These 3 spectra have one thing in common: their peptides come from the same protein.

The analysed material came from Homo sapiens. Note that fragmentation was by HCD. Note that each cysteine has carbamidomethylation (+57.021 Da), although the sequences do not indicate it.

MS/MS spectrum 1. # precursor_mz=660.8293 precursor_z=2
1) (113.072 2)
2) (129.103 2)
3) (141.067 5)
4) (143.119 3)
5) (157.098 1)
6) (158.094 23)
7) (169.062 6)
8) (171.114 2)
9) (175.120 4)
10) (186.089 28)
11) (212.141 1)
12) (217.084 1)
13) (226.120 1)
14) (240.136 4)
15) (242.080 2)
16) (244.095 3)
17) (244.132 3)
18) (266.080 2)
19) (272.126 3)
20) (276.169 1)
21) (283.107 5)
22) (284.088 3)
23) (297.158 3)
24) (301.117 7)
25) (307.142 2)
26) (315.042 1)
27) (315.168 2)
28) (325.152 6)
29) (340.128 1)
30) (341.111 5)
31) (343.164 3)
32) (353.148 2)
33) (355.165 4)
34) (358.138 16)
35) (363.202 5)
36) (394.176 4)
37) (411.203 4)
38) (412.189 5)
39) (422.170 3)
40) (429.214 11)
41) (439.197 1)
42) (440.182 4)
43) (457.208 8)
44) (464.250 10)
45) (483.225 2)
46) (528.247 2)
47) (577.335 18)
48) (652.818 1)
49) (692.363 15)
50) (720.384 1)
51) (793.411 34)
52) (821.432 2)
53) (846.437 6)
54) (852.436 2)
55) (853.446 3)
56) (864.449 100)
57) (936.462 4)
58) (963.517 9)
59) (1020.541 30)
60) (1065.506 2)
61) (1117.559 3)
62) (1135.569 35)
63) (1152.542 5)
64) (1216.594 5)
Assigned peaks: {"129.103": "internal GV-CO", "143.119": "internal VA-CO", "157.098": "internal GV", "158.094": "a2", "169.062": "b2-NH3", "171.114": "internal VA", "175.120": "y1", "186.089": "b2", "217.084": "internal TD", "244.095": "internal ADG", "272.126": "internal DGV", "276.169": "y2", "283.107": "b3-H2O", "284.088": "b3-NH3", "301.117": "b3", "340.128": "b4-H2O", "341.111": "b4-NH3", "343.164": "internal ADGV", "358.138": "b4", "363.202": "y3", "429.214": "a5", "439.197": "b5-H2O", "440.182": "b5-NH3", "457.208": "b5", "464.250": "y4", "528.247": "b6", "577.335": "y5", "692.363": "y6", "793.411": "y7", "846.437": "y8-H2O", "864.449": "y8", "963.517": "y9", "1020.541": "y10", "1117.559": "y11-H2O", "1135.569": "y11"}
Potential peptides:
  NADGVATDITSTR (confidence 0.99)

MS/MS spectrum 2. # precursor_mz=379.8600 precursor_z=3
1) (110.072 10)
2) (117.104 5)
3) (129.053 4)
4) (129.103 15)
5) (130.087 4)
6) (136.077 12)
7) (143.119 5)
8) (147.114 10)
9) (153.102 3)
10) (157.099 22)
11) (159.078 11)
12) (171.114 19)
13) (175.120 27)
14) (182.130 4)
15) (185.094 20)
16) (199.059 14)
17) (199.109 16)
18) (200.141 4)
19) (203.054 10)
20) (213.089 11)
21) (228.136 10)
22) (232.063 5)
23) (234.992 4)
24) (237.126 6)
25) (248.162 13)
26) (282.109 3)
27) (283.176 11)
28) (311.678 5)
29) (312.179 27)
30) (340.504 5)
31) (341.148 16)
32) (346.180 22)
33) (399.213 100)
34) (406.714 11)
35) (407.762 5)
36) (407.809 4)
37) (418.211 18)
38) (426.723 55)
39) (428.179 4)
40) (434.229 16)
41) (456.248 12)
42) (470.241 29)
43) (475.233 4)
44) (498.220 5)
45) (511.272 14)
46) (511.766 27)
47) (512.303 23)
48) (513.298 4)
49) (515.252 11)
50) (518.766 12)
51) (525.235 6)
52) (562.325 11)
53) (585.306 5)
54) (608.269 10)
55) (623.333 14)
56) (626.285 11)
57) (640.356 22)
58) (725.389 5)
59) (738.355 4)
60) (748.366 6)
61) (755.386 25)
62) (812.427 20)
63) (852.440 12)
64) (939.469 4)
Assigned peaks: {"110.072": "imm H", "157.099": "internal PS-CO", "171.114": "a2", "175.120": "y1", "185.094": "internal PS", "199.109": "b2", "213.089": "internal PD", "311.678": "y5-H2O++", "312.179": "y2", "341.148": "internal PDQ", "346.180": "y9+++", "399.213": "y3", "418.211": "y7-NH3++", "426.723": "y7++", "428.179": "internal SPDQ", "470.241": "y8++", "498.220": "b5", "512.303": "y4", "518.766": "y9++", "525.235": "internal PSPDQ", "608.269": "b6-H2O", "623.333": "y5-NH3", "626.285": "b6", "640.356": "y5", "738.355": "y6-NH3", "755.386": "y6", "852.440": "y7", "939.469": "y8"}
Potential peptides:
  TPSPDQISHR (confidence 0.90)

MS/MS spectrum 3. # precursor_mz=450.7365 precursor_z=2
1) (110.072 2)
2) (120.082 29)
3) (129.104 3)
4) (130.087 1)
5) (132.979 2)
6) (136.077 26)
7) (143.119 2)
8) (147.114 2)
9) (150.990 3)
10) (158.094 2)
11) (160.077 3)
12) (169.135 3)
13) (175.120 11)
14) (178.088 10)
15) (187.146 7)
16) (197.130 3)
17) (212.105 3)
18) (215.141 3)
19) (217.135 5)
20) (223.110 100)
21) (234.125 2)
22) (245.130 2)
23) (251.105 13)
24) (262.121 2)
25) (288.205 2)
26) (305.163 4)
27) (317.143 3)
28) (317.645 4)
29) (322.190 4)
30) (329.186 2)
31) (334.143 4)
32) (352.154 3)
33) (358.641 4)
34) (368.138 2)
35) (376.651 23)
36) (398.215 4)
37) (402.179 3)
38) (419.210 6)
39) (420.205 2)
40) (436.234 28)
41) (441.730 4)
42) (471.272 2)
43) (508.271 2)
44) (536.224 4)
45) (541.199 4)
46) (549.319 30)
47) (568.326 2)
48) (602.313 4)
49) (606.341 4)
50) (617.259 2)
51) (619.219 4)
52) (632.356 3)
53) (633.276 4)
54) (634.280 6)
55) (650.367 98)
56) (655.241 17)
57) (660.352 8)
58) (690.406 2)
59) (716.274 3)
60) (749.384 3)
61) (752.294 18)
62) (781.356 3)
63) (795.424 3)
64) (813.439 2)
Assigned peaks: {"120.082": "imm F", "136.077": "imm Y", "158.094": "y1-NH3", "175.120": "y1", "187.146": "internal TI-CO", "197.130": "internal TI-H2O", "215.141": "internal TI", "223.110": "a2", "234.125": "internal NF-CO", "251.105": "b2", "262.121": "internal NF", "305.163": "y2-NH3", "322.190": "y2", "329.186": "internal TIN", "334.143": "b3-H2O", "352.154": "b3", "398.215": "y6-H2O++", "419.210": "y3-NH3", "436.234": "y3", "441.730": "parent-H2O++", "549.319": "y4", "632.356": "y5-H2O", "650.367": "y5", "795.424": "y6-H2O", "813.439": "y6"}
Potential peptides:
  SYTINFR (confidence 0.99)

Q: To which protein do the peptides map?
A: Zinc finger CCCH-type antiviral protein 1 (ZC3HAV1, Q7Z2W4).

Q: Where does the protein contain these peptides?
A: TPSPDQISHR (273-282), NADGVATDITSTR (431-443), SYTINFR (571-577).

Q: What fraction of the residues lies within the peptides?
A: They cover 3% of the protein, 30 of its 902 residues.